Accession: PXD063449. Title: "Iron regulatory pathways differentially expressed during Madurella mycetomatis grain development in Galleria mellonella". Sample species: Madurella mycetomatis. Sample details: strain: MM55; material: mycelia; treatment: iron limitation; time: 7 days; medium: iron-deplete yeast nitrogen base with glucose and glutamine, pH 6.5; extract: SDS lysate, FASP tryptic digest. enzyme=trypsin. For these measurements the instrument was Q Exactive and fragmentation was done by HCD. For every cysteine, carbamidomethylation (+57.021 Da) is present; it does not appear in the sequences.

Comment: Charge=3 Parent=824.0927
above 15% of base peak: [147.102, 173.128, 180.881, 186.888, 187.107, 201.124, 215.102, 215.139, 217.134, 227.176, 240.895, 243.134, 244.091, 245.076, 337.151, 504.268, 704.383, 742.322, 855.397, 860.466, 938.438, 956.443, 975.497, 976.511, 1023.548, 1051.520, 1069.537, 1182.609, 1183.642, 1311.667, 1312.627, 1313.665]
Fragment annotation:
y4 504.268
y6 704.383
y8 860.466
y9 975.497
b2 215.102
b7 742.322
b8 855.397
b9 956.443
b10 1069.537
b11 1182.609
b12 1311.667
b9-18 938.438
b10-18 1051.520
a2 187.107
int(VT-28) 173.128
int(VT) 201.124
int(LT) 215.139
int(LI) 227.176
int(IE) 243.134
int(ADG) 244.091
int(DE) 245.076
Suggested sequence: DVDFAHGLTLIEIADGVTVDEIK [99%]
Modified residues: none | Molecular formula: C110H176N26O38 | Calculated mass: 2469.2639 Da | Explained intensity: 72% | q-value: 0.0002 | Species: Madurella mycetomatis | Neutral mass: 2469.256 Da | Cleavage: one end was not made by the enzyme | Order not shown by the fragments: D1-V2, D3-G7, I13-A14, G16-V17, T18-V19, D20-K23